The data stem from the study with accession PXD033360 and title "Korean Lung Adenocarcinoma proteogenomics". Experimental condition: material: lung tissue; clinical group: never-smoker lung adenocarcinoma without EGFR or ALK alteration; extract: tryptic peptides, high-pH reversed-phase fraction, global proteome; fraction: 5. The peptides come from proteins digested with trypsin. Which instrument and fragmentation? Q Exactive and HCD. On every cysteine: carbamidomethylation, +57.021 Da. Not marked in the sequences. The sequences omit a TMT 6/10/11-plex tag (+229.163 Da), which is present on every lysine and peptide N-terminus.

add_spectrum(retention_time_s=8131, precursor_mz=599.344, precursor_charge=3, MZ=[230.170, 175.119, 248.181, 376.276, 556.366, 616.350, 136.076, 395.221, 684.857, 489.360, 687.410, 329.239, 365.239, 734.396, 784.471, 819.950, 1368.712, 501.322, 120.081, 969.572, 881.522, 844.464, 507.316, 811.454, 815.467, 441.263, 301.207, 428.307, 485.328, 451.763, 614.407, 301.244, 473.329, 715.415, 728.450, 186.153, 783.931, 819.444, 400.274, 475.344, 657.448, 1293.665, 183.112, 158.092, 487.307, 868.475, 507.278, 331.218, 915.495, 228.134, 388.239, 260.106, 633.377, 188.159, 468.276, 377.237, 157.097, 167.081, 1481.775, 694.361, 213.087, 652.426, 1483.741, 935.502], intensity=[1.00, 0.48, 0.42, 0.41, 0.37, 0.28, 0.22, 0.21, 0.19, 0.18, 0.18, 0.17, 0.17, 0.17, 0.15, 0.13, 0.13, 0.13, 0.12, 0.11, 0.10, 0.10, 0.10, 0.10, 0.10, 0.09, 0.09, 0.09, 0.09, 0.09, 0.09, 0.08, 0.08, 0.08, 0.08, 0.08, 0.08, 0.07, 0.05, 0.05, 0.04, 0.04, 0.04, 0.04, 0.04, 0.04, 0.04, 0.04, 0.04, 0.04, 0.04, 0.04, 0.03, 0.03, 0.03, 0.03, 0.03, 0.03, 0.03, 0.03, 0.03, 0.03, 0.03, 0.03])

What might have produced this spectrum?
- ASVEVEAPPSVVLNR (secure, 99%)

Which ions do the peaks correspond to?
- 175.119: y1 +R
- 501.322: y4 +VLN
- 687.410: y6 +SV
- 784.471: y7 +P
- 881.522: y8 +P
- 441.263: y8(2+)
- 301.207: b1 +A
- 388.239: b2 +S
- 487.307: b3 +V
- 616.350: b4 +E
- 715.415: b5 +V
- 844.464: b6 +E
- 915.495: b7 +A
- 158.092: y1-NH3
- 468.276: y9-NH3(2+)
- 230.170: tag ion

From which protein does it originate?
StAR-related lipid transfer protein 13 (STARD13, Q9Y3M8), residues 955 to 969.